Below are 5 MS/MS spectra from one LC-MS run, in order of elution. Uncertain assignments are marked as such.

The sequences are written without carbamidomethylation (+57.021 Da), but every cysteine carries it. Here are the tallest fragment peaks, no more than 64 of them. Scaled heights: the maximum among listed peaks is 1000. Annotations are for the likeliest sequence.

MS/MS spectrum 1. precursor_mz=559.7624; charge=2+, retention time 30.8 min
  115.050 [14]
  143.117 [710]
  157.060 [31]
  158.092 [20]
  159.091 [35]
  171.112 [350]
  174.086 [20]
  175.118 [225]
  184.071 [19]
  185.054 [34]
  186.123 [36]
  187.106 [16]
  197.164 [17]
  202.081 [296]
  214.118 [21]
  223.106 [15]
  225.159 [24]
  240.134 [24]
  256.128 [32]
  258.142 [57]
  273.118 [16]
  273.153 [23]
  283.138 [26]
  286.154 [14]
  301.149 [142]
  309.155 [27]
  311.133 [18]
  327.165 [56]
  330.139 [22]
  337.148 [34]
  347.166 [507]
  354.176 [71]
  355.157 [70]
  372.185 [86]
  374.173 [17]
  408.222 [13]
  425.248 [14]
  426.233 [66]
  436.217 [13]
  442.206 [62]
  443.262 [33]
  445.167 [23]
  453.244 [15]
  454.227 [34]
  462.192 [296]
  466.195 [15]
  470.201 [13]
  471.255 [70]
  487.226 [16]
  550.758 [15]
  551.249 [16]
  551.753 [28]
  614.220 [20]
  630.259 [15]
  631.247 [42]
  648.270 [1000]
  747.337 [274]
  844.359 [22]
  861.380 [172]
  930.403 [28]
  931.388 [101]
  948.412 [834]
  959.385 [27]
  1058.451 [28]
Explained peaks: y1 175.118 | y3 347.166 | y4 462.192 | y5 648.270 | y6 747.337 | y6^2 374.173 | y7 861.380 | y8 948.412 | b2 171.112 | b3 258.142 | b4 372.185 | b5 471.255 | y1-NH3 158.092 | y2-NH3 273.118 | y3-NH3 330.139 | y4-NH3 445.167 | y5-H2O 630.259 | y5-NH3 631.247 | y7-NH3 844.359 | y8-H2O 930.403 | y8-NH3 931.388 | y8-NH3^2 466.195 | b3-H2O 240.134 | b4-H2O 354.176 | b4-NH3 355.157 | b5-H2O 453.244 | b5-NH3 454.227 | a2 143.117 | a5 443.262 | precursor-H2O^2 550.758 | precursor-NH3^2 551.249 | internal SN-CO 174.086 | internal SN-H2O 184.071 | internal NV-CO 186.123 | internal VS 187.106 | internal SN 202.081 | internal NV 214.118 | internal VSN-H2O 283.138 | internal VW 286.154 | internal VSN 301.149 | internal SNVW 487.226 | imm(W) 159.091
First choice: AVSNVWDGDR, secure, 99%
Mods: none | Cleavages seen: 7 of 9 | Protein: Ubiquitin carboxyl-terminal hydrolase MINDY-3 (MINDY3, Q9H8M7)

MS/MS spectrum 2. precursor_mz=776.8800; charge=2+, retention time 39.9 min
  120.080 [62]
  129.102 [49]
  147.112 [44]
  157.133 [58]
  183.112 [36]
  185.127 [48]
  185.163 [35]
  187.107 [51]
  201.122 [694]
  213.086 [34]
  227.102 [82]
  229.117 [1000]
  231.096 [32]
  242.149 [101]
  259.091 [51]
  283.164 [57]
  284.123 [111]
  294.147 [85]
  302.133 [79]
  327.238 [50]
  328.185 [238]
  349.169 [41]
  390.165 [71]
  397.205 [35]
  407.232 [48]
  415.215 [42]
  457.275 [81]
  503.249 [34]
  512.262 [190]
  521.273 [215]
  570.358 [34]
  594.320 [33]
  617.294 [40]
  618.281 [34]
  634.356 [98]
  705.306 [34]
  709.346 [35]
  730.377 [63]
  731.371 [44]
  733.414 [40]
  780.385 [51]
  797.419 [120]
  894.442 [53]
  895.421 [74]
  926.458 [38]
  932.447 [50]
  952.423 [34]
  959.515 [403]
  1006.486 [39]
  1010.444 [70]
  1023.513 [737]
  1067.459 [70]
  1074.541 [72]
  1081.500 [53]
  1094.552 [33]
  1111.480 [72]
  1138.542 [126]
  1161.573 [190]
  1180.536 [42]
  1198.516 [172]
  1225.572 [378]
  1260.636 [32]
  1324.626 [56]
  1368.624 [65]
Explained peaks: y1 147.112 | y2 294.147 | y3 407.232 | y4 521.273 | y5 634.356 | y6 797.419 | y7 926.458 | y8 1023.513 | y8^2 512.262 | y9 1138.542 | y10 1225.572 | b2 229.117 | b3 328.185 | b4 415.215 | y1-H2O 129.102 | y4-CH4SO 457.275 | y5-CH4SO 570.358 | y6-NH3 780.385 | y8-CH4SO 959.515 | y8-NH3 1006.486 | y9-CH4SO 1074.541 | y10-CH4SO 1161.573 | y11-CH4SO 1260.636 | b4-H2O 397.205 | a2 201.122 | internal VS 187.107 | internal DP 213.086 | internal PE 227.102 | internal VSD-H2O 284.123 | internal VSD 302.133 | internal PEY 390.165 | internal PEYI 503.249 | internal PEYIN 617.294 | internal PEYINL 730.377
First choice: DLVSDPEYINLM(+15.99)K, secure, 99%
Mods: oxidation on M12 | Cleavages seen: 11 of 12 | Protein: Ubiquitin carboxyl-terminal hydrolase MINDY-3 (MINDY3, Q9H8M7)

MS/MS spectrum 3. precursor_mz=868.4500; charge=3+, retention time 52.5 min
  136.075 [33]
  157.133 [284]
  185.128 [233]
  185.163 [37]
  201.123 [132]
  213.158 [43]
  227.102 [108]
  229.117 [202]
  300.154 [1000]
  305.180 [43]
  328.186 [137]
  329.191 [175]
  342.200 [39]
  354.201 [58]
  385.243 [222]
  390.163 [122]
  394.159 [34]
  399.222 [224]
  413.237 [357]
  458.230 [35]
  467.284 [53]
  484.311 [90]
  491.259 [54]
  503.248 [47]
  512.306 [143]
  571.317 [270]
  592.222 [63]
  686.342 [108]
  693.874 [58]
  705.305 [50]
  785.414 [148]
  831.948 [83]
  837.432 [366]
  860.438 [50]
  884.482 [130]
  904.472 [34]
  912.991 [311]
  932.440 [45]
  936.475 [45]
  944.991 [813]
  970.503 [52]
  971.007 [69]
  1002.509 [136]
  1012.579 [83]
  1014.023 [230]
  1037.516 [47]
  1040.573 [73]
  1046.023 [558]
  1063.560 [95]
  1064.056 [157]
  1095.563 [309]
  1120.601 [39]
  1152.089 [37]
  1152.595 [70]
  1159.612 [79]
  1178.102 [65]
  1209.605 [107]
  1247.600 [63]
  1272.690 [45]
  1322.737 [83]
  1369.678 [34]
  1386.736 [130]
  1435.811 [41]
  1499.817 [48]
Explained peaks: y20^2 1152.595 | b2 185.128 | b3 300.154 | b4 413.237 | b5 512.306 | y16-H2O^2 936.475 | y18-H2O^2 1037.516 | a2 157.133 | a4 385.243 | a5 484.311 | internal DLV 328.186 | internal LDL 342.200 | internal PEY 390.163 | internal PEYI 503.248 | imm(Y) 136.075
First choice: ALDLVSDPEYINLM(+15.99)KNKLDPEGL, uncertain, 60%

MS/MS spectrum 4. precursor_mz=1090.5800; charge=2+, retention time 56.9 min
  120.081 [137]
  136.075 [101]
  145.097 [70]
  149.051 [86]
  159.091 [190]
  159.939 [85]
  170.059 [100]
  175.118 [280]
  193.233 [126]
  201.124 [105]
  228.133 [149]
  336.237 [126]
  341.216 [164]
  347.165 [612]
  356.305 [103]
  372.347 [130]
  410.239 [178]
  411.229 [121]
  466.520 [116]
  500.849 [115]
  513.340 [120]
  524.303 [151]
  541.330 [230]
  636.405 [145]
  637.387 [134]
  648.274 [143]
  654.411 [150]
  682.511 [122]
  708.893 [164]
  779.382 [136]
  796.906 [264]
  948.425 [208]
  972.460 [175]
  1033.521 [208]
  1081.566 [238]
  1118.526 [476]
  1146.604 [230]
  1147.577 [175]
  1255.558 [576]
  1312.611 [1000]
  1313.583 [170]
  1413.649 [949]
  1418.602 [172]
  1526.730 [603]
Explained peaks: y1 175.118 | y3 347.165 | y5 648.274 | y8 948.425 | y10 1118.526 | y11 1255.558 | y12 1312.611 | y13 1413.649 | y14 1526.730 | b2 201.124 | b5 541.330 | b6 654.411 | b4-H2O 410.239 | b4-NH3 411.229 | b5-NH3 524.303 | b6-H2O 636.405 | b6-NH3 637.387 | b14-NH3^2 708.893 | a5 513.340 | precursor-H2O^2 1081.566 | internal IN 228.133 | internal LIN 341.216 | imm(W) 159.091
First choice: SLINLLLTGHAVSNVWDGDR, probable, 90%
Mods: none | Cleavages seen: 11 of 19 | Protein: Ubiquitin carboxyl-terminal hydrolase MINDY-3 (MINDY3, Q9H8M7)

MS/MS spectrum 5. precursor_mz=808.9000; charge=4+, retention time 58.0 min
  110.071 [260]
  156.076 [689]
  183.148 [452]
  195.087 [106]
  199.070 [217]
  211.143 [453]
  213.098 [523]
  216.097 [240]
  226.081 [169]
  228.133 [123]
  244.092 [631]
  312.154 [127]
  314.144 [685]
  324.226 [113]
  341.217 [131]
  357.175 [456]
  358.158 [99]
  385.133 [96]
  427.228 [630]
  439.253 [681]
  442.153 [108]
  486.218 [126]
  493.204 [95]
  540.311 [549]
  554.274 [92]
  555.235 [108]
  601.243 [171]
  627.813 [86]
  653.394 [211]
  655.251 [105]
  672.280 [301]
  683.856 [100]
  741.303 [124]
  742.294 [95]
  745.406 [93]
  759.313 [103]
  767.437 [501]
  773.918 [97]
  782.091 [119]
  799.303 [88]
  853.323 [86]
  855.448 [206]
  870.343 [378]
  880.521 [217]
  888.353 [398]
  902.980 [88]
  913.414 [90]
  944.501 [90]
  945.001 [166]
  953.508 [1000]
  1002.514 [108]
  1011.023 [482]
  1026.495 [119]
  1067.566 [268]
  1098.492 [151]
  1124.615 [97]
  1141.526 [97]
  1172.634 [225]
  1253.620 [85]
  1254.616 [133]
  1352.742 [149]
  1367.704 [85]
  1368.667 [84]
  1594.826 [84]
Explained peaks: y1 156.076 | y2 213.098 | y3 314.144 | y4 427.228 | y5 540.311 | y6 653.394 | y7 767.437 | y8 880.521 | y13 1352.742 | y14^2 745.406 | y15^2 773.918 | y16^2 855.448 | y18^2 953.508 | y19^2 1011.023 | y20^2 1067.566 | y22^2 1172.634 | y22^3 782.091 | b2 244.092 | b3 357.175 | b4 486.218 | b5 601.243 | b6 672.280 | b7 759.313 | b8 888.353 | b10 1098.492 | y2-H2O 195.087 | y18-H2O^2 944.501 | y18-NH3^2 945.001 | y19-NH3^2 1002.514 | b2-H2O 226.081 | b6-NH3 655.251 | b7-H2O 741.303 | b8-H2O 870.343 | a2 216.097 | internal PL-CO 183.148 | internal PL 211.143 | internal IN 228.133 | internal DPV 312.154 | internal PLI 324.226 | internal LIN 341.217 | internal IED 358.158 | internal PLID 439.253 | internal PVYGH 554.274 | imm(H) 110.071
First choice: NEIEDASEPLIDPVYGHGSQSLINLLLTGH picked at isotope +1, probable, 90%
Mods: none | Cleavages seen: 22 of 29 | Protein: Ubiquitin carboxyl-terminal hydrolase MINDY-3 (MINDY3, Q9H8M7)

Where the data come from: Sample species: Homo sapiens. Tandem mass spectra were obtained by HCD.